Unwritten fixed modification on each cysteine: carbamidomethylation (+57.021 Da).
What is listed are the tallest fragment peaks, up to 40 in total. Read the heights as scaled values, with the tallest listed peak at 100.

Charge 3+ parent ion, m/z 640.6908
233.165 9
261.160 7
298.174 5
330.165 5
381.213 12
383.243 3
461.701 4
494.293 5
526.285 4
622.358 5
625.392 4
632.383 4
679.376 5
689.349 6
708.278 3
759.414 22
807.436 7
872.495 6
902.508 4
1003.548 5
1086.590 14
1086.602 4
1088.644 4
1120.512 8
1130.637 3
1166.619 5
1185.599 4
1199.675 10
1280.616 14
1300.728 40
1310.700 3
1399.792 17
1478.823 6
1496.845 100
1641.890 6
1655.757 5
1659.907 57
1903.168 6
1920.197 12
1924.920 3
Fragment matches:
a2 233.165
b2 261.160
internal PVT 298.174
internal TLD 330.165
y3 381.213
y4 494.293
internal PVTLD 526.285
y5 622.358
y6 759.414
y7 872.495
y9 1086.590
y10 1199.675
y11 1300.728
y12 1399.792
y13-H2O 1478.823
y13 1496.845
y14-H2O 1641.890
y14 1659.907
Top hit: LFYPVTLDVLHQIFSK (99%)
Mass error: -2.7 ppm; Explained intensity: 74%; Protein match: Polypyrimidine tract-binding protein 1 (Ptbp1, P17225); Residues: 190-205; Taxon: Mus musculus; Specificity: one end was not made by the enzyme

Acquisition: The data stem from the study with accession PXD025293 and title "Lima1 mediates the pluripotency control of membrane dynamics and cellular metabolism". Taxonomy: Mus musculus. Proteins were subjected to digestion with trypsin. Which instrument? timsTOF Pro. Peaks come from MaxQuant's processed lists, in which most multiply charged fragments are given as 1+.